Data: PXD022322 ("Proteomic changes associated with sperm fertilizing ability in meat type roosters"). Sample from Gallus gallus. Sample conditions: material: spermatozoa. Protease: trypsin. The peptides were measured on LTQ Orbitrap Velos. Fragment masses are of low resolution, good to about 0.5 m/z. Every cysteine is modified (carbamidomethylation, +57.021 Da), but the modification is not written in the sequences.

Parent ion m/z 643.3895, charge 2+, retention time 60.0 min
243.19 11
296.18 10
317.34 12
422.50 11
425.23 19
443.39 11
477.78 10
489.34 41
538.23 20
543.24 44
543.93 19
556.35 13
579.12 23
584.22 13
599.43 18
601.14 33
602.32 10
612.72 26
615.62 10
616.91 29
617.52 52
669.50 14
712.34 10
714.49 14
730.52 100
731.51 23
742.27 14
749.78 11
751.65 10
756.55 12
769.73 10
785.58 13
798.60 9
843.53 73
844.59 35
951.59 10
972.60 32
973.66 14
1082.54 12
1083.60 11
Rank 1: EALELLKTAIGK
Confidence: near certain
Modified residues: none
Elemental formula: C58H104N14O18
Theoretical neutral mass: 1284.7653 Da
Intensity explained: 68%
Bond coverage: 9 of 11
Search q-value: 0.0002
Protein: Alpha-enolase (ENO1, P51913)
Residues: 222-233
Peak annotations:
243.19 11 ?
296.18 10 b3-H2O
317.34 12 y3
422.50 11 y8++
425.23 19 b4-H2O
443.39 11 b4
477.78 10 ?
489.34 41 y5
538.23 20 b5-H2O
543.24 44 y10++
543.93 19 ?
556.35 13 b5
579.12 23 y11++
584.22 13 ?
599.43 18 y6-H2O
601.14 33 ?
602.32 10 ?
612.72 26 ?
615.62 10 ?
616.91 29 ?
617.52 52 y6
669.50 14 b6
712.34 10 ?
714.49 14 ?
730.52 100 y7
731.51 23 y7 isotope
742.27 14 ?
749.78 11 ?
751.65 10 ?
756.55 12 ?
769.73 10 ?
785.58 13 ?
798.60 9 ?
843.53 73 y8
844.59 35 y8 isotope
951.59 10 b9-H2O
972.60 32 y9
973.66 14 y9 isotope
1082.54 12 b10
1083.60 11 ?